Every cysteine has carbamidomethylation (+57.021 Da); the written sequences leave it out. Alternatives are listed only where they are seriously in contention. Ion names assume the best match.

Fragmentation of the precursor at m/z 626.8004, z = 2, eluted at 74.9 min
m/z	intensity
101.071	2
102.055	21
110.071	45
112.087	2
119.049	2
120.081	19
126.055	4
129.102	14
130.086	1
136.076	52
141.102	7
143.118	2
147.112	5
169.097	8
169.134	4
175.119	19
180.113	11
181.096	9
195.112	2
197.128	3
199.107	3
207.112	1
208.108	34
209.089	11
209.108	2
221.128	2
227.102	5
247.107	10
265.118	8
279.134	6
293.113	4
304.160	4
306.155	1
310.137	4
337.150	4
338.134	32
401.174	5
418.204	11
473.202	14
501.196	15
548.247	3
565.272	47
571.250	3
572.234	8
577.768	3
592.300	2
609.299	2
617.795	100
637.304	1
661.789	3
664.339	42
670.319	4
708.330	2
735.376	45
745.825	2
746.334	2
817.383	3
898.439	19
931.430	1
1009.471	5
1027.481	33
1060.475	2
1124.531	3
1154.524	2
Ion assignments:
175.119: y_1
304.160: y_2
418.204: y_3
565.272: y_4
664.339: y_5
735.376: y_6
898.439: y_7
1027.481: y_8
1124.531: y_9
401.174: y_3-NH3
548.247: y_4-NH3
1009.471: y_8-H2O
208.108: b_2-H2O
209.089: b_2-NH3
337.150: b_3-H2O
338.134: b_3-NH3
501.196: b_4-NH3
571.250: b_5-H2O
572.234: b_5-NH3
670.319: b_6-H2O
817.383: b_7-H2O
931.430: b_8-H2O
1060.475: b_9-H2O
101.071: a_1
617.795: precursor-H2O++
199.107: int PE-CO
227.102: int PE
265.118: int EY-CO
293.113: int EY
102.055: imm(E)
112.087: imm(R-NH3)
120.081: imm(F)
136.076: imm(Y)
209.108: b_2-H2O M+1
Candidate sequences:
  QPEYAVFNER | 99%
PTMs: none
Chemical formula: C56H81N15O18
Monoisotopic mass: 1251.5884 Da
Precursor error: -1.7 ppm
Share of listed intensity explained: 76%
Bonds covered: 9 of 9
Precursor neutral mass: 1251.586 Da

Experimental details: Sample from Aedes aegypti aegypti. Aedes aegypti females were injected with dsRNA against eggshell organizing factor 1 (EOF1) or a firefly luciferase control, then blood fed. Eggshells from mature follicles were isolated and their proteins compared by proteomics to find proteins changed by EOF1 knockdown. Recorded for this sample: material: eggshell from mature ovarian follicles; extract: 6 M guanidine hydrochloride extraction, gel band; time: 4 days after blood meal. Proteolysis was carried out with trypsin. The peptides were measured on Q Exactive Plus.